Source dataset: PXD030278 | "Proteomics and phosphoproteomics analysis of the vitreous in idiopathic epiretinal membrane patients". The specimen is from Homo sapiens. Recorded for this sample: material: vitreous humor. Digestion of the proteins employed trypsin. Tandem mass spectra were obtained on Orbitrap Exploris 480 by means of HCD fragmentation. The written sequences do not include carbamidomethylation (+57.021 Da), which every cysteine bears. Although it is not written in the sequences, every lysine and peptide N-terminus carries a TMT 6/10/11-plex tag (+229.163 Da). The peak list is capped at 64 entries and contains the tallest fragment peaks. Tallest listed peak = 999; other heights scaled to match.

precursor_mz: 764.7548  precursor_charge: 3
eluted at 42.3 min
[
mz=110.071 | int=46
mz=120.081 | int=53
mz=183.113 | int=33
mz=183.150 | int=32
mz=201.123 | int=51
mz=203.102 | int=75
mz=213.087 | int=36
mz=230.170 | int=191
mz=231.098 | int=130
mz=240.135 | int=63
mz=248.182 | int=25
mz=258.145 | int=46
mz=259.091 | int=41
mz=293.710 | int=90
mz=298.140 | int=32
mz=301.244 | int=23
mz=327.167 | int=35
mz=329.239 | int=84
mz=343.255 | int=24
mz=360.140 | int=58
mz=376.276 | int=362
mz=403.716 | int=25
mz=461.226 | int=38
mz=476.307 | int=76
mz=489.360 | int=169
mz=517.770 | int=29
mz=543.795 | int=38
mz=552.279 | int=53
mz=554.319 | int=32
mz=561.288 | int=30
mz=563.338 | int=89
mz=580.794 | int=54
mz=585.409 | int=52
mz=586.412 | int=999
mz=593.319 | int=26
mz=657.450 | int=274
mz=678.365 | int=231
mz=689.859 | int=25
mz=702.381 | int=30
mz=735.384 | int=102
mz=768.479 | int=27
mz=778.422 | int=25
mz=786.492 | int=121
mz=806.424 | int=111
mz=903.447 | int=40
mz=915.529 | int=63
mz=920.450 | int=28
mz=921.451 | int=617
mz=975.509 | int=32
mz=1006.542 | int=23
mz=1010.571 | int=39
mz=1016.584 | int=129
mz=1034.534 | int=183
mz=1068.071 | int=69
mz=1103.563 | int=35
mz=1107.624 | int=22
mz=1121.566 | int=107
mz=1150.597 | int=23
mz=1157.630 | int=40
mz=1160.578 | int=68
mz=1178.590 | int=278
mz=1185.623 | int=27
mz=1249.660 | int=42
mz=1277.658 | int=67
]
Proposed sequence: VFSNGADLSGVTEEAPLK
Reliability: 99%
Mods: only the fixed ones; Formula: C96[13C]8H168N22[15N]2O33; Mass error: +0.5 ppm; Intensity explained: 56%; Backbone bonds with an ion: 10 of 17; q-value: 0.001; Residues the ladder does not order: N4-V11
Assignments:
[
mz=110.071 | int=46 | assignment=?
mz=120.081 | int=53 | assignment=imm(F)
mz=183.113 | int=33 | assignment=internal-LS-H2O
mz=183.150 | int=32 | assignment=?
mz=201.123 | int=51 | assignment=internal-LS
mz=203.102 | int=75 | assignment=internal-TE-CO
mz=213.087 | int=36 | assignment=internal-TE-H2O
mz=230.170 | int=191 | assignment=whole tag
mz=231.098 | int=130 | assignment=internal-TE
mz=240.135 | int=63 | assignment=internal-LSG-H2O
mz=248.182 | int=25 | assignment=?
mz=258.145 | int=46 | assignment=internal-LSG
mz=259.091 | int=41 | assignment=internal-EE
mz=293.710 | int=90 | assignment=y(3)++
mz=298.140 | int=32 | assignment=internal-EAP
mz=301.244 | int=23 | assignment=a(1)
mz=327.167 | int=35 | assignment=?
mz=329.239 | int=84 | assignment=b(1)
mz=343.255 | int=24 | assignment=?
mz=360.140 | int=58 | assignment=internal-TEE
mz=376.276 | int=362 | assignment=y(1)
mz=403.716 | int=25 | assignment=?
mz=461.226 | int=38 | assignment=?
mz=476.307 | int=76 | assignment=b(2)
mz=489.360 | int=169 | assignment=y(2)
mz=517.770 | int=29 | assignment=?
mz=543.795 | int=38 | assignment=?
mz=552.279 | int=53 | assignment=?
mz=554.319 | int=32 | assignment=?
mz=561.288 | int=30 | assignment=?
mz=563.338 | int=89 | assignment=b(3)
mz=580.794 | int=54 | assignment=?
mz=585.409 | int=52 | assignment=?
mz=586.412 | int=999 | assignment=y(3)
mz=593.319 | int=26 | assignment=?
mz=657.450 | int=274 | assignment=y(4)
mz=678.365 | int=231 | assignment=?
mz=689.859 | int=25 | assignment=?
mz=702.381 | int=30 | assignment=?
mz=735.384 | int=102 | assignment=?
mz=768.479 | int=27 | assignment=y(5)-H2O
mz=778.422 | int=25 | assignment=?
mz=786.492 | int=121 | assignment=y(5)
mz=806.424 | int=111 | assignment=?
mz=903.447 | int=40 | assignment=b(7)-NH3
mz=915.529 | int=63 | assignment=y(6)
mz=920.450 | int=28 | assignment=?
mz=921.451 | int=617 | assignment=?
mz=975.509 | int=32 | assignment=?
mz=1006.542 | int=23 | assignment=?
mz=1010.571 | int=39 | assignment=?
mz=1016.584 | int=129 | assignment=y(7)
mz=1034.534 | int=183 | assignment=?
mz=1068.071 | int=69 | assignment=?
mz=1103.563 | int=35 | assignment=b(9)-NH3
mz=1107.624 | int=22 | assignment=?
mz=1121.566 | int=107 | assignment=?
mz=1150.597 | int=23 | assignment=?
mz=1157.630 | int=40 | assignment=?
mz=1160.578 | int=68 | assignment=b(10)-NH3
mz=1178.590 | int=278 | assignment=?
mz=1185.623 | int=27 | assignment=?
mz=1249.660 | int=42 | assignment=?
mz=1277.658 | int=67 | assignment=?
]